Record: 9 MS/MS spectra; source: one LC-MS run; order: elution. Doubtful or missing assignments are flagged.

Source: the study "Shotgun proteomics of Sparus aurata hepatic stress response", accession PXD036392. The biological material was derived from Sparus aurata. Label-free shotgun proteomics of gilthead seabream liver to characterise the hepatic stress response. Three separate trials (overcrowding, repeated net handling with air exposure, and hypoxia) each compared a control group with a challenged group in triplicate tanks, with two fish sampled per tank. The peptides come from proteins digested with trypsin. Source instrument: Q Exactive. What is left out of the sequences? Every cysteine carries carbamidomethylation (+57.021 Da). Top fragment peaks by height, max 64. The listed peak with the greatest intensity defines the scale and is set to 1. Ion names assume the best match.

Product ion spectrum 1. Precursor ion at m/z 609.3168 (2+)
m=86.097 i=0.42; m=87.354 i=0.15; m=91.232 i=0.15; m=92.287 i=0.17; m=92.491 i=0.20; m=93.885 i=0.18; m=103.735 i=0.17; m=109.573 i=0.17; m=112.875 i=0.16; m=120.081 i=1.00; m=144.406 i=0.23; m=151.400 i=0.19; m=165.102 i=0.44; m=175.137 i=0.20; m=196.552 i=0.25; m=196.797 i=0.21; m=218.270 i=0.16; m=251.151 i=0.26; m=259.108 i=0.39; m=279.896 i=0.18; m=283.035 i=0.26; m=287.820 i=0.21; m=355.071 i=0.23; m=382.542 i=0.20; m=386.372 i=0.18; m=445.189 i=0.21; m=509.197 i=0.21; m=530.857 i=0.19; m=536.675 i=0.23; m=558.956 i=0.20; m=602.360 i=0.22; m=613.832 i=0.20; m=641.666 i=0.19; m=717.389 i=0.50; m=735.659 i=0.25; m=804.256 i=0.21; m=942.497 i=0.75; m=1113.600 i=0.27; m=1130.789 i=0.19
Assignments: 602.360 -> y5, 717.389 -> y6 +D, 942.497 -> y8 +PQ, 259.108 -> b2-NH3, 120.081 -> Imm-F
Proposed peptide: FQPQDVQVTR (0.90)
Elemental formula: C53H84N16O17
Mass error: -0.8 ppm
Backbone bonds with an ion: 3 of 9
Taxon: Sparus aurata

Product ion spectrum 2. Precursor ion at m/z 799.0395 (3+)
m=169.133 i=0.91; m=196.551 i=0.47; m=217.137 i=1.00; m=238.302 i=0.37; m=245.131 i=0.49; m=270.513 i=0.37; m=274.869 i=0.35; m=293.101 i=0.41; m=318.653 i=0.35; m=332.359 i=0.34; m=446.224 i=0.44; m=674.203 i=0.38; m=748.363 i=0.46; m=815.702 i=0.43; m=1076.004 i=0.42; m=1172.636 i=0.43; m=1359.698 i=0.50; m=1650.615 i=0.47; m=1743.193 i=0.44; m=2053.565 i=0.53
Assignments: 446.224 -> y4, 748.363 -> y13^2, 1076.004 -> y18^2, 245.131 -> b2 +IM, 217.137 -> a2
Proposed peptide: IMEYAYEHNMATLRPEPSDK (0.60) / other (0.40)

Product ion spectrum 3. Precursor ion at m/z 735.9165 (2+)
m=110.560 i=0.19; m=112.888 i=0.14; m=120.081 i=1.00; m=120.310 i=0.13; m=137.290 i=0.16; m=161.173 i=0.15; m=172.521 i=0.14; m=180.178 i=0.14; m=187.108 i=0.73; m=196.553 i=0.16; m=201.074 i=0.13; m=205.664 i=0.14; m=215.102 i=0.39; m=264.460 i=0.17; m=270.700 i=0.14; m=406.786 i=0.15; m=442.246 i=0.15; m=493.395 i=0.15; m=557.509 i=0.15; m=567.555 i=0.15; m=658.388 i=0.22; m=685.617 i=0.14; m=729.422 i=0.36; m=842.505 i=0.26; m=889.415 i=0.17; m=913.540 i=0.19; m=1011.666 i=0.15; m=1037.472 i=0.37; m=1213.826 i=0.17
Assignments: 658.388 -> y6, 729.422 -> y7 +A, 842.505 -> y8 +L, 913.540 -> y9 +A
Proposed peptide: LTNGTAALASPVLSR (0.90)
Elemental formula: C63H111N19O21
Mass error: -1.2 ppm
Backbone bonds with an ion: 4 of 14
Taxon: Sparus aurata

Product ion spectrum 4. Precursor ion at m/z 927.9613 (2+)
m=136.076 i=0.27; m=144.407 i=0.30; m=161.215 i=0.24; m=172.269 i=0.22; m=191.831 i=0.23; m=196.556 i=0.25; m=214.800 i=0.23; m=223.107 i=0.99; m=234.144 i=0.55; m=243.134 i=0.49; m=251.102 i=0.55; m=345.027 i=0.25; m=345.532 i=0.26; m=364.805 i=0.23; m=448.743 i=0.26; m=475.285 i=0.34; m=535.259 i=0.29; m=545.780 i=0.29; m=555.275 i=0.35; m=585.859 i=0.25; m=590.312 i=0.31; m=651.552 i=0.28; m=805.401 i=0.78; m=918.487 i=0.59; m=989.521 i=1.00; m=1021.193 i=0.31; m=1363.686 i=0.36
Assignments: 234.144 -> y2 +SK, 475.285 -> y4 +QI, 590.312 -> y5 +D, 805.401 -> y7 +SQ, 918.487 -> y8 +L, 989.521 -> y9 +A, 251.102 -> b2 +SY, 223.107 -> a2, 243.134 -> LE internal, 136.076 -> Imm-Y
Proposed peptide: SYLEMEIALSQDQISK (0.90)
Elemental formula: C80H131N19O29S
Mass error: -0.0 ppm
Backbone bonds with an ion: 7 of 15
Taxon: Sparus aurata

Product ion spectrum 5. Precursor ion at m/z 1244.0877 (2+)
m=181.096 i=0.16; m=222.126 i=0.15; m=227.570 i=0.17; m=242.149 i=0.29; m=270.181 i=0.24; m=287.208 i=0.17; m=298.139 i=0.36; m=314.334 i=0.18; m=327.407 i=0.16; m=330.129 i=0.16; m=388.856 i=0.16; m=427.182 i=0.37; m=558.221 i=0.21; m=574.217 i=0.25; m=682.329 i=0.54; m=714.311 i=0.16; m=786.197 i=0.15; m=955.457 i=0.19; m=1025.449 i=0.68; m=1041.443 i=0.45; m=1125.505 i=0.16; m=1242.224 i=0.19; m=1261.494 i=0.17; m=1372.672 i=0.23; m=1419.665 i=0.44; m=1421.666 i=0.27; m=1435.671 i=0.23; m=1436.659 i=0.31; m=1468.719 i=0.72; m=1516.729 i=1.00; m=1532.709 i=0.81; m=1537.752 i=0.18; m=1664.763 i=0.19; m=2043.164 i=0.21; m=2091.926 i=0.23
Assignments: 682.329 -> y5, 1041.443 -> y8 +PM[+15.9949]D, 1435.671 -> y12, 1532.709 -> y13 +P, 270.181 -> b3 +GVI, 955.457 -> b9, 1468.719 -> y13-CH4SO, 298.139 -> PAE internal, 330.129 -> AEE internal, 427.182 -> PAEE internal, 558.221 -> PAEEM internal
Proposed peptide: GVIQPAEEMPPPTVPM[+15.9949]DYSWAR (0.30) / GVIQPAEEM[+15.9949]PPPTVPMDYSWAR (0.30) / other (0.40)
The site of the modification is ambiguous.

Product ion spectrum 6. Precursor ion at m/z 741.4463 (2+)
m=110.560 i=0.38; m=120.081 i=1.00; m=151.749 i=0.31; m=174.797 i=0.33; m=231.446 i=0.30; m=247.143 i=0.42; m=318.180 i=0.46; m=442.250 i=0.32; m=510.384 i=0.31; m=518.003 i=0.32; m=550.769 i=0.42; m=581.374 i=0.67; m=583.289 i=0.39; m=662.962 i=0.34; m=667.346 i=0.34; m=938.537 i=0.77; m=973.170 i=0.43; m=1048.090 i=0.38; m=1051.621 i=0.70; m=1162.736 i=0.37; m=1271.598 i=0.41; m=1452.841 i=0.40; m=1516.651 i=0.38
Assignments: 581.374 -> y5, 938.537 -> y8 +TQQ, 1051.621 -> y9 +L, 318.180 -> b3 +FGL, 120.081 -> Imm-F
Proposed peptide: FGLLLTQQPRPVL (0.90)
Elemental formula: C70H116N18O17
Mass error: +1.0 ppm
Backbone bonds with an ion: 4 of 12
Taxon: Sparus aurata

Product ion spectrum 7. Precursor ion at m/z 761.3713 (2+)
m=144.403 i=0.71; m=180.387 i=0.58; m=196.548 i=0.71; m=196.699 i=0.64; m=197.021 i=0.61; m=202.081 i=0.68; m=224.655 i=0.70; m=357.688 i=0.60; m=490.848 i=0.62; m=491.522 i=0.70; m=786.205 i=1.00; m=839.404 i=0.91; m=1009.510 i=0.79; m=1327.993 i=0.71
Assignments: 839.404 -> y7, 1009.510 -> y9 +AV, 202.081 -> b2 +SN
Proposed peptide: SNDPVAVAFSDMLR (0.60) / other (0.40)

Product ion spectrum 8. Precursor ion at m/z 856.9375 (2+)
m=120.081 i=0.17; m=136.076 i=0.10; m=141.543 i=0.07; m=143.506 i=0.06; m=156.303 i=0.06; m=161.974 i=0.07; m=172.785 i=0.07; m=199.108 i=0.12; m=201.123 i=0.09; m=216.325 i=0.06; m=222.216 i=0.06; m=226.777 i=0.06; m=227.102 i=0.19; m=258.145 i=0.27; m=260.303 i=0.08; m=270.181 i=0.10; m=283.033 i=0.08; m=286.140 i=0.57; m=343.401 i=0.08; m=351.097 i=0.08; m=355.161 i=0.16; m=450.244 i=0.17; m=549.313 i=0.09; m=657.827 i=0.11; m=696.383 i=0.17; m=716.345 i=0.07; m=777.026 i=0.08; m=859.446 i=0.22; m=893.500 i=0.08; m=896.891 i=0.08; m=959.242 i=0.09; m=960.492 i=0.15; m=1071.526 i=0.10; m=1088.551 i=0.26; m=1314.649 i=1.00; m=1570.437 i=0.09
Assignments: 450.244 -> y4, 549.313 -> y5 +V, 696.383 -> y6 +F, 859.446 -> y7 +Y, 960.492 -> y8 +T, 1088.551 -> y9 +Q, 1314.649 -> y11 +PE, 657.827 -> y11^2, 286.140 -> b3 +DGL, 1071.526 -> y9-NH3, 258.145 -> a3, 199.108 -> PE-CO internal, 227.102 -> PE internal, 355.161 -> PEQ internal, 120.081 -> Imm-F, 136.076 -> Imm-Y
Proposed peptide: DGLLPEQTYFVGFAR (0.99)
Elemental formula: C80H117N19O23
Mass error: +2.0 ppm
Backbone bonds with an ion: 8 of 14
Taxon: Sparus aurata

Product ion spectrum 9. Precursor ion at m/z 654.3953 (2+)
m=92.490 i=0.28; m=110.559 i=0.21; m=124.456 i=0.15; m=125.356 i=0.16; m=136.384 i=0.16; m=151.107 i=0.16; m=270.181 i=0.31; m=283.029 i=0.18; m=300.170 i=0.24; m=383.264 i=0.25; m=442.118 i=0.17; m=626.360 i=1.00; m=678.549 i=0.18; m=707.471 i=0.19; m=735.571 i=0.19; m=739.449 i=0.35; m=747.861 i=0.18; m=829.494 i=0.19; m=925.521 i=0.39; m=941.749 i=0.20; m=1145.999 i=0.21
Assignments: 626.360 -> y6, 739.449 -> y7 +I, 925.521 -> y8 +W, 270.181 -> b3 +GVL, 383.264 -> b4 +L, 300.170 -> LW internal
Proposed peptide: GVLLWIPLSPGR (0.90)
Elemental formula: C63H102N16O14
Mass error: -0.1 ppm
Backbone bonds with an ion: 4 of 11
Taxon: Sparus aurata